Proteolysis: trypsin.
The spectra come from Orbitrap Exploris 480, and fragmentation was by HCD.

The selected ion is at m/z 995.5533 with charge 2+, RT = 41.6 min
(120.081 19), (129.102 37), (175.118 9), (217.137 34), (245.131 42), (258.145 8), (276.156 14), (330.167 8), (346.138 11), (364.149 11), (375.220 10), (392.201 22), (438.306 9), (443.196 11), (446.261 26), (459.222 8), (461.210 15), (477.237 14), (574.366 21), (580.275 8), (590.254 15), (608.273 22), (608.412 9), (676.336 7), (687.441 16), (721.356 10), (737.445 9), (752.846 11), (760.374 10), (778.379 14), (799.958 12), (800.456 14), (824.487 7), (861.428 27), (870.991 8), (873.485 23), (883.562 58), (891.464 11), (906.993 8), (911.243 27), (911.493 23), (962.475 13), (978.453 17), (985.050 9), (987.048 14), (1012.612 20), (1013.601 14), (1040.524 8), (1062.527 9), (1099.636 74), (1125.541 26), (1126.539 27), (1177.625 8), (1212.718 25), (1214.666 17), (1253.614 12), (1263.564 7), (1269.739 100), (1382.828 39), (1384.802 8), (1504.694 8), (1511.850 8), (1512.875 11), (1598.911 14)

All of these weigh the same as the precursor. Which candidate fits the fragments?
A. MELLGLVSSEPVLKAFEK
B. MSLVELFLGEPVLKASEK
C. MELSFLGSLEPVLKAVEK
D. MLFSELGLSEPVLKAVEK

Choose D, MLFSELGLSEPVLKAVEK. Ion matches (b and y): 1 for A, 1 for B, 14 for C and 20 for D.

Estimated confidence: 0.99
Peak annotations: 276.156 y2; 375.220 y3; 446.261 y4; 687.441 y6; 883.562 y8; 1012.612 y9; 1099.636 y10; 1212.718 y11; 1269.739 y12; 1382.828 y13; 1511.850 y14; 1598.911 y15; 799.958 y15(2+); 873.485 y16(2+); 245.131 b2; 392.201 b3; 608.273 b5; 721.356 b6; 778.379 b7; 891.464 b8; 129.102 y1-H2O; 258.145 y2-H2O; 760.374 b7-H2O; 217.137 a2; 987.048 p-NH3(2+); 330.167 SEL internal; 346.138 FSE-H2O internal; 364.149 FSE internal; 438.306 PVLK internal; 477.237 LFSE internal; 608.412 PVLKAV internal; 120.081 imm(F); 800.456 y15(2+)+i